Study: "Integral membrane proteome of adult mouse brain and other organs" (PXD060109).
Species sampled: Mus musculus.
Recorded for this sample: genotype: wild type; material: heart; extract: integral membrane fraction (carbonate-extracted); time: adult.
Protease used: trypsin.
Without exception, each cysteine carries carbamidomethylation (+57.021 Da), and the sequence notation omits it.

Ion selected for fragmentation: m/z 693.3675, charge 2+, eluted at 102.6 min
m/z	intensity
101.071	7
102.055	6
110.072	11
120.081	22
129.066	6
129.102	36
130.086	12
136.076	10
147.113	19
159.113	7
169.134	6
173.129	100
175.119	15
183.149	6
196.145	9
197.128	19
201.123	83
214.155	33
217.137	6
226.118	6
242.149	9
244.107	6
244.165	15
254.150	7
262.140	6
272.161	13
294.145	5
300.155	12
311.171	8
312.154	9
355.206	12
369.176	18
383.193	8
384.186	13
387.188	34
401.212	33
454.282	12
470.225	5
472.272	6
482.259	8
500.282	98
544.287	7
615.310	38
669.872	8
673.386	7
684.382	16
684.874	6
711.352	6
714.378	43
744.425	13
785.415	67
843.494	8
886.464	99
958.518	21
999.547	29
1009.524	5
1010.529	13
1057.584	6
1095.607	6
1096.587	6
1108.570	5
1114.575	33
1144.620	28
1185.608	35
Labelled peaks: 175.119 (y1 +R), 401.212 (y3 +PT(fo)), 500.282 (y4 +V), 615.310 (y5 +D), 714.378 (y6 +V), 785.415 (y7 +A), 999.547 (y9 +LT), 1114.575 (y10 +D), 1185.608 (y11 +A), 201.123 (b2 +SL), 272.161 (b3 +A), 387.188 (b4 +D), 384.186 (y3-NH3), 254.150 (b3-H2O), 369.176 (b4-H2O), 482.259 (b5-H2O), 173.129 (a2), 244.165 (a3), 169.134 (internal-VP-CO), 197.128 (internal-VP), 300.155 (internal-LAD), 312.154 (internal-DVP)
Proposed peptide: SLADLTAVDVPT(fo)R - 0.90
Elemental formula: C59H100N16O22
Explained intensity: 58%
Backbone bonds with an ion: 9 of 12
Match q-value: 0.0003
Protein match: NADH dehydrogenase [ubiquinone] iron-sulfur protein 3, mitochondrial (Ndufs3, Q9DCT2)
Residues: 109-121
Protein's organism: Mus musculus